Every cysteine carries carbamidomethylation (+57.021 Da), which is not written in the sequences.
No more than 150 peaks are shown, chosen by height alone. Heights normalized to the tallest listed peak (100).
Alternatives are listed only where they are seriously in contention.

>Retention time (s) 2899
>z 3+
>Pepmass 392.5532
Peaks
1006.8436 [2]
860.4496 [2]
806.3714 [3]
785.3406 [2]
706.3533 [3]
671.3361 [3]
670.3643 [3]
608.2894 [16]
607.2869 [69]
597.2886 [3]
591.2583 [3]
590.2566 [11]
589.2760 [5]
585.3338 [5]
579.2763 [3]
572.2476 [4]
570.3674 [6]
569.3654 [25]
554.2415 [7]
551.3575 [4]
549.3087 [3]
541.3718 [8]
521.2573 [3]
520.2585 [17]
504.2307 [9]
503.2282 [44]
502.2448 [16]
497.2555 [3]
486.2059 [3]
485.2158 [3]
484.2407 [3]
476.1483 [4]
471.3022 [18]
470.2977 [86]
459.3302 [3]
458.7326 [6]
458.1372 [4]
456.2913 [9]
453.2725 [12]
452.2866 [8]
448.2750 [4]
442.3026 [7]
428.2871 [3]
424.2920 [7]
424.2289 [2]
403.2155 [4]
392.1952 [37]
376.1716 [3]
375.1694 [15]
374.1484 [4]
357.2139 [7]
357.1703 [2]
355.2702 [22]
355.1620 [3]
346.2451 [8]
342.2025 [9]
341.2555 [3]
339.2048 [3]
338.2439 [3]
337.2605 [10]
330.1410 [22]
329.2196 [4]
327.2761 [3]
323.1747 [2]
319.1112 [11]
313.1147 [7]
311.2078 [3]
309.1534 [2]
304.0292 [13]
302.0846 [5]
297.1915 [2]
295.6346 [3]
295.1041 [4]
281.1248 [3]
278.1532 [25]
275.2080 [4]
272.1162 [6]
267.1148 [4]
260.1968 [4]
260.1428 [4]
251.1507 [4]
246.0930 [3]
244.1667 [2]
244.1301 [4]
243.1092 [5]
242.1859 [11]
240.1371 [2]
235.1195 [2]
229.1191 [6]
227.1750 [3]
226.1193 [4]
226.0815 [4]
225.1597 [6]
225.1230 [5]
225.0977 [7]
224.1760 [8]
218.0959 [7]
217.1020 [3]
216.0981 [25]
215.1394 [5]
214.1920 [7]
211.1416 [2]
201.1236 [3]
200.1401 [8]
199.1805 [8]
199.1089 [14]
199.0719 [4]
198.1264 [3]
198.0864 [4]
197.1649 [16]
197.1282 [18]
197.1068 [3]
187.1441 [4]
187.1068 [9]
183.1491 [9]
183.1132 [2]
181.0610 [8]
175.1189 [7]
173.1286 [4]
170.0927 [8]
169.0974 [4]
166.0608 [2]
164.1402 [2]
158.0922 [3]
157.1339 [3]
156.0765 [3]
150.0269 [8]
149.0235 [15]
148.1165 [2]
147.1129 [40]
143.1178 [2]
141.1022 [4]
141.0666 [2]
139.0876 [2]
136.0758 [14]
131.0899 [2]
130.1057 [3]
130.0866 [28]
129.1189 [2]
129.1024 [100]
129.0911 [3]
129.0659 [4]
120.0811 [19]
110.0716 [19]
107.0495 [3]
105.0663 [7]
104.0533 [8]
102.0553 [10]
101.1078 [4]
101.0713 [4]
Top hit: KLIDVSQNMK
Assignment confidence: firm, 99%
Monoisotopic mass: 1174.6380 Da
Share of listed intensity explained: 61%
Organism: Helicobacter cinaedi
Neutral mass: 1174.638 Da
What each peak is:
| m/z | ion |
|---|---|
| 101.0713 | Q immonium |
| 101.1078 | a1 |
| 104.0533 | M immonium |
| 129.1024 | y1-H2O |
| 130.0866 | y1-NH3 |
| 130.1057 | y1-H2O iso1 |
| 131.0899 | y1-NH3 iso1 |
| 147.1129 | y1 |
| 148.1165 | y1 iso1 |
| 169.0974 | internal VS-H2O |
| 187.1068 | internal VS |
| 198.0864 | internal SQ-H2O |
| 199.1805 | internal LI-CO |
| 201.1236 | internal ID-CO |
| 214.1920 | a2 |
| 216.0981 | internal SQ |
| 217.1020 | internal SQ iso1 |
| 218.0959 | internal NM-CO |
| 224.1760 | b2-H2O |
| 225.1597 | b2-NH3 |
| 227.1750 | internal LI |
| 229.1191 | internal ID |
| 242.1859 | b2 |
| 243.1092 | internal QN |
| 246.0930 | internal NM |
| 260.1428 | y2-H2O |
| 278.1532 | y2 |
| 295.6346 | y5-NH3^2 |
| 327.2761 | a3 |
| 330.1410 | internal SQN |
| 337.2605 | b3-H2O |
| 338.2439 | b3-NH3 |
| 342.2025 | internal LID |
| 355.2702 | b3 |
| 374.1484 | internal QNM |
| 375.1694 | y3-NH3 |
| 376.1716 | y3-NH3 iso1 |
| 442.3026 | a4 |
| 452.2866 | b4-H2O |
| 453.2725 | b4-NH3 |
| 458.7326 | y8-H2O^2 |
| 470.2977 | b4 |
| 471.3022 | b4 iso1 |
| 502.2448 | y4-H2O |
| 503.2282 | y4-NH3 |
| 504.2307 | y4-NH3 iso1 |
| 520.2585 | y4 |
| 521.2573 | y4 iso1 |
| 541.3718 | a5 |
| 551.3575 | b5-H2O |
| 569.3654 | b5 |
| 570.3674 | b5 iso1 |
| 589.2760 | y5-H2O |
| 590.2566 | y5-NH3 |
| 591.2583 | y5-NH3 iso1 |
| 607.2869 | y5 |
| 608.2894 | y5 iso1 |
| 706.3533 | y6 |

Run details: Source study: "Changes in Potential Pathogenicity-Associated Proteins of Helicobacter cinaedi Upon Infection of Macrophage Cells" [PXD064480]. This one is from Helicobacter cinaedi CCUG 18818 = ATCC BAA-847. The sample: strain: ATCC BAA-847. Proteins were subjected to digestion with trypsin. Instrument for these spectra: Q Exactive HF.